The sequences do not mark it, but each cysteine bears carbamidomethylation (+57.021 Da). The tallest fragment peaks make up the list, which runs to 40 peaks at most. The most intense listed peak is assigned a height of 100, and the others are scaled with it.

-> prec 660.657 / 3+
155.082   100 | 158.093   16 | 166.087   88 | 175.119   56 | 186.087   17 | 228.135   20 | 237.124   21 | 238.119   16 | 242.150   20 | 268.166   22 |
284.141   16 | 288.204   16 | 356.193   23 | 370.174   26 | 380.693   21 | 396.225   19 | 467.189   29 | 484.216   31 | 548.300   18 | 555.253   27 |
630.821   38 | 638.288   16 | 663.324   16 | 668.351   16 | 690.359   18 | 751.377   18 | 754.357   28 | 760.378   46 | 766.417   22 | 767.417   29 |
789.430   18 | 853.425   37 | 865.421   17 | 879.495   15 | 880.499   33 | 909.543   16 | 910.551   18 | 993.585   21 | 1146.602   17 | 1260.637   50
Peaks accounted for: 155.082 = b2 | 166.087 = y1 | 237.124 = y2 | 268.166 = b3 | 356.193 = int(LQN) | 370.174 = int(NPGT) | 396.225 = b4 | 484.216 = int(PGTNN) | 555.253 = int(PGTNNA) | 630.821 = b12²⁺ | 1146.602 = b11 | 1260.637 = b12
Possible identities:
* GPLQNLSDHLANPGTNNAF (very likely, 90%)
Molecular formula: C85H130N26O29; Share of listed intensity explained: 42%; Measured neutral mass: 1978.949 Da; Termini: one end was not made by the enzyme

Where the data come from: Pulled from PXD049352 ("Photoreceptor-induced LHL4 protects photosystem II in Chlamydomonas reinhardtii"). The specimen is from Chlamydomonas reinhardtii. The digesting enzyme was trypsin. Measured on Orbitrap Exploris 480.